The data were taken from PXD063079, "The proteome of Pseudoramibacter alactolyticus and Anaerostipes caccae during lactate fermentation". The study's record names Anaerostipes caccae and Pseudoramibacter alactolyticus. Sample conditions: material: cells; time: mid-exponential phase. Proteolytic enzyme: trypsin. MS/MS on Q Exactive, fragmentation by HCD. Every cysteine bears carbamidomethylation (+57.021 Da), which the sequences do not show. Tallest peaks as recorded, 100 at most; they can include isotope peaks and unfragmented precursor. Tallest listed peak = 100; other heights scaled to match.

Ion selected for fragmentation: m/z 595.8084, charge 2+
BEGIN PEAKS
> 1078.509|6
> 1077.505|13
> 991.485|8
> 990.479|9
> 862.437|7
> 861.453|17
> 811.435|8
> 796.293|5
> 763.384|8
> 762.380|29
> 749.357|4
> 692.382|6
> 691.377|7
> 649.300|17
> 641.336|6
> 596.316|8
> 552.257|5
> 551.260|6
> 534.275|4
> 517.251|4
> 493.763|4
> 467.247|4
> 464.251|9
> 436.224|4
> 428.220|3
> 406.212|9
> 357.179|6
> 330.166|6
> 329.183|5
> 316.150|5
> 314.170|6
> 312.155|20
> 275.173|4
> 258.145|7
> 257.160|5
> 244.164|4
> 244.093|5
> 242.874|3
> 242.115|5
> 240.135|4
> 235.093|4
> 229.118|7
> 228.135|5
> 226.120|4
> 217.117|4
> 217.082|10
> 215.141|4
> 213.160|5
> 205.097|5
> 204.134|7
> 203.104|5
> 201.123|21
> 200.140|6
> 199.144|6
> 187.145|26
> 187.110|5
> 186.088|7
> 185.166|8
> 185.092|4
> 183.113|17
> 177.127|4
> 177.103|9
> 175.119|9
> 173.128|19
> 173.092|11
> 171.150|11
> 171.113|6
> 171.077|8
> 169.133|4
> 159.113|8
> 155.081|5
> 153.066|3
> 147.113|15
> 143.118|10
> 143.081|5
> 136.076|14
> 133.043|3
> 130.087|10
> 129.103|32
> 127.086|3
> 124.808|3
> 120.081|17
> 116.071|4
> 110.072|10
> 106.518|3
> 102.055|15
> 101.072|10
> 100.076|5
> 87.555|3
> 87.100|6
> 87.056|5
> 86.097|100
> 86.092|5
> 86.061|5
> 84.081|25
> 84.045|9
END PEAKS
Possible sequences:
1. LSEVLDQMQK 0.99
Molecular formula: C50H87N13O18S | Monoisotopic mass: 1189.6013 Da | Mass error: +0.8 ppm | Backbone bonds with an ion: 9 of 9 | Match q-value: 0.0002 | From protein: Proline--tRNA ligase (proS, B0MEL1) | Protein positions: 382-391 | Protein's organism: Anaerostipes caccae | Neutral mass: 1189.602 Da | Residues whose order the peaks leave open: none
Assignments: 147.113 y1, 275.173 y2, 406.212 y3, 534.275 y4, 649.300 y5, 762.380 y6, 861.453 y7, 990.479 y8, 1077.505 y9, 201.123 b2, 330.166 b3, 129.103 y1-H2O, 130.087 y1-NH3, 257.160 y2-H2O, 258.145 y2-NH3, 517.251 y4-NH3, 316.150 y5-H2O(2+), 183.113 b2-H2O, 312.155 b3-H2O, 173.128 a2, 357.179 internal LDQ, 84.045 immonium E-H2O, 84.081 immonium K-NH3, 86.097 immonium L/I, 101.072 immonium Q, 102.055 immonium E, 87.100 immonium L/I isotope, 763.384 y6 isotope, 991.485 y8 isotope, 1078.509 y9 isotope